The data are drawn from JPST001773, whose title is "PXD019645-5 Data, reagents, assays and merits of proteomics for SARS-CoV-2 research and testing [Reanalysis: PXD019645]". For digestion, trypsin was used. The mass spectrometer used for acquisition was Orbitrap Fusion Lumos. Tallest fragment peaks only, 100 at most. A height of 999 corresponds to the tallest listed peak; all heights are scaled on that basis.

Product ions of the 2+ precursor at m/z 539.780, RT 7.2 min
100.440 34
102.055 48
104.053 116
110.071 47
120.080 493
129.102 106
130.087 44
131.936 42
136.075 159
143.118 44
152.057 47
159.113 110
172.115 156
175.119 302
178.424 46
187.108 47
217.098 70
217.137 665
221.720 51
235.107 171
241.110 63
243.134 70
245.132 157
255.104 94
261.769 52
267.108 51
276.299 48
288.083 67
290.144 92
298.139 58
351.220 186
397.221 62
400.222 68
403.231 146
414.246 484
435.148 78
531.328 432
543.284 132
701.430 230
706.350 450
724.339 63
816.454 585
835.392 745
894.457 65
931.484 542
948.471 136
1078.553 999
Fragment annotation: immonium F at 120.080, y1 at 175.119, a2 at 235.107, internal DDG at 288.083, y2 at 290.144, y6^2+ at 351.220, y7-17^2+ at 400.222, y3 at 403.231, b4 at 435.148, y4 at 531.328, y6 at 701.430, y7 at 816.454, y8 at 931.484, parent at 1078.553
Top candidate: FDDGIKLDR (0.99)
Mods: none
Elemental formula: C47H75N13O16
Theoretical neutral mass: 1077.5455 Da
Matched intensity: 49%
Backbone bonds with an ion: 8 of 8
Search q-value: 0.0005
Observed mass: 1077.545 Da